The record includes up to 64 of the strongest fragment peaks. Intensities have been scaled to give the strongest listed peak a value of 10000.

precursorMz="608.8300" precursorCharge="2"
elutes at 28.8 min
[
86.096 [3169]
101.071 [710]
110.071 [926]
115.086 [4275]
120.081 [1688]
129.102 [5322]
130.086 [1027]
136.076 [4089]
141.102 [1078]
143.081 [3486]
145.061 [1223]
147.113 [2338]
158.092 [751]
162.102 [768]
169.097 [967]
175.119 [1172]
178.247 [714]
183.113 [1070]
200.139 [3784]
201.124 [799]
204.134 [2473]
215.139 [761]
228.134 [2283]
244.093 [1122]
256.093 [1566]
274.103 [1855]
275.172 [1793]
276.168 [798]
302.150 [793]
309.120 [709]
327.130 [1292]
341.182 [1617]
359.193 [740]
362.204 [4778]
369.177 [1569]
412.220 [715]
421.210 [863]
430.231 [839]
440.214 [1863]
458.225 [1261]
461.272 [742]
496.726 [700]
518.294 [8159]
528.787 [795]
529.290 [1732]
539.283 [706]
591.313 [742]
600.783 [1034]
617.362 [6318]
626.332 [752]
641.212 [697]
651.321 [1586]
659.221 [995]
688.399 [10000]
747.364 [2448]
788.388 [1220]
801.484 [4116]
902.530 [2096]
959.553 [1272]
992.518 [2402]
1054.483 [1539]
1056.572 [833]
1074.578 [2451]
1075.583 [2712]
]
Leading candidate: AAN[Deamidated]GTLAVGVSAGK
Reliability: high
Chemical formula: C51H89N15O19 | Monoisotopic mass: 1215.6459 Da | Error: -0.4 ppm | Explained intensity: 61% | Bonds covered: 12 of 13 | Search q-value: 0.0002 | Observed mass: 1215.645 Da
Interpreted peaks: y1 = 147.113, y2 = 204.134, y3 = 275.172, y4 = 362.204, y5 = 461.272, y6 = 518.294, y7 = 617.362, y8 = 688.399, y9 = 801.484, y10 = 902.530, y11 = 959.553, y12 = 1074.578, b2 = 143.081, y1-18 = 129.102, y1-17 = 130.086, y12-18 = 1056.572, y12-18(2+) = 528.787, a2 = 115.086, int(TL) = 215.139, int(AVG) = 228.134, int(AN[Deamidated]G) = 244.093, int(N[Deamidated]GT-18) = 256.093, int(N[Deamidated]GT) = 274.103, imm(L/I) = 86.096, y12 M+1 = 1075.583

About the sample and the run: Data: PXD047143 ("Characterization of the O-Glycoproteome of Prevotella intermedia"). The sample was taken from Prevotella intermedia ATCC 25611 = DSM 20706. Sample conditions: strain: ATCC 25611. The protease here was trypsin. The instrument was Orbitrap Fusion Lumos.